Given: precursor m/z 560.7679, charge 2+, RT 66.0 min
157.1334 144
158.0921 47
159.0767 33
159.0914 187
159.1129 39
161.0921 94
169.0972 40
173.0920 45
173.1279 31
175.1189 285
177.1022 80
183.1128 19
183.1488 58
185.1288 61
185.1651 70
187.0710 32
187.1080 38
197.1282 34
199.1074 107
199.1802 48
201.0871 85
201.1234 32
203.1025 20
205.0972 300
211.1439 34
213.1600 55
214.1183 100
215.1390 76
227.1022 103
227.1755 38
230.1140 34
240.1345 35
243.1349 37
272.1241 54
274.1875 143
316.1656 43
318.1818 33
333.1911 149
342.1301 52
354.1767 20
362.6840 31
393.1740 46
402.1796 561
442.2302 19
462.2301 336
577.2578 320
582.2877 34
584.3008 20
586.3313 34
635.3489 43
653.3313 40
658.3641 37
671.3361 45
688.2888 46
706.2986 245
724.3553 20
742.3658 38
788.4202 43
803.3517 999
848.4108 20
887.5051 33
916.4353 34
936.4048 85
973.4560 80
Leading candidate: FGLPEDGTER, 99%
Molecular formula: C48H73N13O18 | Monoisotopic mass: 1119.5197 Da | Precursor error: +1.4 ppm | Backbone bonds with an ion: 7 of 9 | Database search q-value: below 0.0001 | Species: Ruegeria pomeroyi | Residues whose order the peaks leave open: G7-E9
Annotated peaks: 158.0921 -> y1-NH3 | 159.0767 -> internal GT | 175.1189 -> y1 | 177.1022 -> a2 | 183.1488 -> internal LP-CO | 199.1074 -> internal PE-CO | 205.0972 -> b2 | 211.1439 -> internal LP | 227.1022 -> internal PE | 318.1818 -> b3 | 342.1301 -> internal PED | 393.1740 -> y7-H2O²⁺ | 402.1796 -> y7²⁺ | 462.2301 -> y4 | 577.2578 -> y5 | 688.2888 -> y6-H2O | 706.2986 -> y6 | 803.3517 -> y7 | 916.4353 -> y8 | 973.4560 -> y9

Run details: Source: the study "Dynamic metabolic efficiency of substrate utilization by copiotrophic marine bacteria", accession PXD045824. The study's record names Alteromonas macleodii and Ruegeria pomeroyi DSS-3. Conditions of this sample: strain: DSS-3; material: cells; medium: acetate. Proteolysis was carried out with trypsin. Source instrument: Orbitrap Fusion.